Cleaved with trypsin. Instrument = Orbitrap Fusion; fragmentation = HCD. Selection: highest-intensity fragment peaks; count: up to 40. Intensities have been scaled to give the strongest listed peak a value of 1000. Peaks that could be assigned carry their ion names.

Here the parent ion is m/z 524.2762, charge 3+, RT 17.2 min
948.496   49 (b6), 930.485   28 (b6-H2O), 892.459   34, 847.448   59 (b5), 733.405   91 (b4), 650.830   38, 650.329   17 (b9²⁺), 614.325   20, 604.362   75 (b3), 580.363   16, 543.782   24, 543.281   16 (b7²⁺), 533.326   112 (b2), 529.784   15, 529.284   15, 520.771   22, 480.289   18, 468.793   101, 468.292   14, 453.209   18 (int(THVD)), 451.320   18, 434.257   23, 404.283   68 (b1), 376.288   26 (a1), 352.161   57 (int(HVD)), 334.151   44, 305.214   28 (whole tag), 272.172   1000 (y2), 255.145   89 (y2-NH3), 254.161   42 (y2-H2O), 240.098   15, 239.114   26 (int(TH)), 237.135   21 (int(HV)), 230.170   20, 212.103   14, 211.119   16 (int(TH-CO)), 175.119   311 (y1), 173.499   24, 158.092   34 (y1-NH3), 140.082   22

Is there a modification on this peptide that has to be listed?
Yes, list a TMTpro tag on the N-terminus.

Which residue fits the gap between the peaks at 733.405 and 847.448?
That is a gap of 114.043, so it matches asparagine (N) (residue mass 114.043).

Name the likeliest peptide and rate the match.
1. [TMTpro]-VEAENTHVDPR | 99%

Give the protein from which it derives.
Cadherin 10 (Cdh10, F1LR98), residues 348 to 358.

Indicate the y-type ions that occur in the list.
y1 and y2.

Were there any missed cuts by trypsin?
None.

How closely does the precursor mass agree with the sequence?
Compared with the calculated m/z (524.2763), the error amounts to -0.3 ppm.